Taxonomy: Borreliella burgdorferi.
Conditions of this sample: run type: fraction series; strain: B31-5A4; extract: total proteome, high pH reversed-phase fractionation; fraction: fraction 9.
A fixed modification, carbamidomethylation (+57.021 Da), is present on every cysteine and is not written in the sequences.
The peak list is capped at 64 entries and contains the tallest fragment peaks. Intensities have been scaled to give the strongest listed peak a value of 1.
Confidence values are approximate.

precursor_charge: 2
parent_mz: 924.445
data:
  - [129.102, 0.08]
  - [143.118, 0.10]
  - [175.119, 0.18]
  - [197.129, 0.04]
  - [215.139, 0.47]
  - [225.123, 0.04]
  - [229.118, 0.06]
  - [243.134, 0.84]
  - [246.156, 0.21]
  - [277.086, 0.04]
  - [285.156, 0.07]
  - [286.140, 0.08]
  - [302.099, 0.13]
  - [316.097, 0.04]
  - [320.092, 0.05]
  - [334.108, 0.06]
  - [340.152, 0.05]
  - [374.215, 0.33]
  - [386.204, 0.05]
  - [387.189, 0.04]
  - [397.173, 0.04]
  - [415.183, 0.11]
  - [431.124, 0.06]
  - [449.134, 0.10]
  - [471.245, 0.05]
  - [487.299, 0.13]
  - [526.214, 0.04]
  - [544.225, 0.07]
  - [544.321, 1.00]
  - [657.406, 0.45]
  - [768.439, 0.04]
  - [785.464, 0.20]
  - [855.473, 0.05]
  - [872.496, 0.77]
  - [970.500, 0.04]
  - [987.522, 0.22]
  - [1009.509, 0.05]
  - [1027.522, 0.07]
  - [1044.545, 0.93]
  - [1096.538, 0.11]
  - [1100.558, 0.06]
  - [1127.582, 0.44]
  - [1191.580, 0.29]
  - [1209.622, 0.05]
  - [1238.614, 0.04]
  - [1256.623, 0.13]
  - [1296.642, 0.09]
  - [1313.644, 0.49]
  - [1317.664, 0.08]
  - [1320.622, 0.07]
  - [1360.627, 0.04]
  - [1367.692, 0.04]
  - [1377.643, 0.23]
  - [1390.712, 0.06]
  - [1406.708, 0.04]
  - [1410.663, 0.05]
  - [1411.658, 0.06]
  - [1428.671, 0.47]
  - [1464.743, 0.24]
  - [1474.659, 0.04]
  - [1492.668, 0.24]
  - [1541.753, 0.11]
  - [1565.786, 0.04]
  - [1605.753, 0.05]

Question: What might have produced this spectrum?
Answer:
* LEIDGEM[Oxidation]GDSQIGLQAR (99%)

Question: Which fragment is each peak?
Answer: y(5) 544.321; y(10) 1044.545; b(2) 243.134; y(8) 872.496; y(13)-CH4SO 1313.644; a(2) 215.139; y(14)-CH4SO 1428.671; y(6) 657.406; y(11)-CH4SO 1127.582; y(3) 374.215; y(11) 1191.580; y(14) 1492.668; y(13) 1377.643; y(9) 987.522; y(2) 246.156; y(7) 785.464; y(1) 175.119; y(12)-CH4SO 1256.623; y(4) 487.299; internal DGE 302.099; internal EIDG 415.183; y(15)-CH4SO 1541.753; internal DGEM[Oxidation] 449.134; internal IDG 286.140; y(12) 1320.622; y(10)-NH3 1027.522; b(14)-CH4SO M+1 1411.658; internal ID 229.118; internal GEM[Oxidation] 334.108; b(4) 471.245; y(15) 1605.753; y(8)-NH3 855.473; b(14)-CH4SO 1410.663; internal SQIG 386.204; internal M[Oxidation]GD 320.092; b(2)-H2O 225.123; y(7)-NH3 768.439; internal GEM[Oxidation]-H2O 316.097; internal EM[Oxidation] 277.086; y(9)-NH3 970.500; y(13)-NH3 1360.627

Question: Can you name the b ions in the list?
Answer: b2 and b4.

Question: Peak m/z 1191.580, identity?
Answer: That's y(11) at m/z 1191.580, in other words the last 11 residues (MGDSQIGLQAR), charge 1+.